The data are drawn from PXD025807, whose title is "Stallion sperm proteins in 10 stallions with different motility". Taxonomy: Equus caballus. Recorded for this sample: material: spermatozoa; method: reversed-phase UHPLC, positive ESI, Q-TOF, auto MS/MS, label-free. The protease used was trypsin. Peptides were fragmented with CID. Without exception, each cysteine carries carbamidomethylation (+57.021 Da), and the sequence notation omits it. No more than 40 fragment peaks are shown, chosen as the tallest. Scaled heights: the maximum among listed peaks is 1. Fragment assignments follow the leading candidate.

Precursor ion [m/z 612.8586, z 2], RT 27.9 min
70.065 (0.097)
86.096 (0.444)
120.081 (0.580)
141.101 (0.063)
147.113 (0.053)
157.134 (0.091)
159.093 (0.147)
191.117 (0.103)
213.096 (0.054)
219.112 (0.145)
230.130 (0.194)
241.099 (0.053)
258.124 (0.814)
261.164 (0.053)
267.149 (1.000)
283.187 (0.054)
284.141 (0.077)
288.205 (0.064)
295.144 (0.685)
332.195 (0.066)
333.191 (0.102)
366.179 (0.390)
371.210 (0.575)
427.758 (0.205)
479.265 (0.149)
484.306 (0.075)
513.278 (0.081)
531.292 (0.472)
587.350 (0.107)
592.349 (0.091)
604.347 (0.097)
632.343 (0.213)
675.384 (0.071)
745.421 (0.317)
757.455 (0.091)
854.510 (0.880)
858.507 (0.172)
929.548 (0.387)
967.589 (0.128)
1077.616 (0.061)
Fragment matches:
- Imm-L/I, 86.096
- Imm-F, 120.081
- y1+, 147.113
- a2+, 157.134
- b3+, 332.195
- b10-NH3++, 531.292
- parent-NH3++, 604.347
- b6+, 632.343
Candidate: AIFRSGAVLYK (probable)
Monoisotopic mass: 1223.7026 Da
Error: +0.0 ppm
Matched intensity: 21%
Cleavages seen: 3 of 10
Neutral mass: 1223.703 Da
Probable second peptide in the scan: FFALLTPTWK (2+), giving b2+ 295.144, y2+ 333.191, b3+ 366.179, b4+ 479.265, b5+ 592.349, y6+ 745.421, y7+ 858.507, y8+ 929.548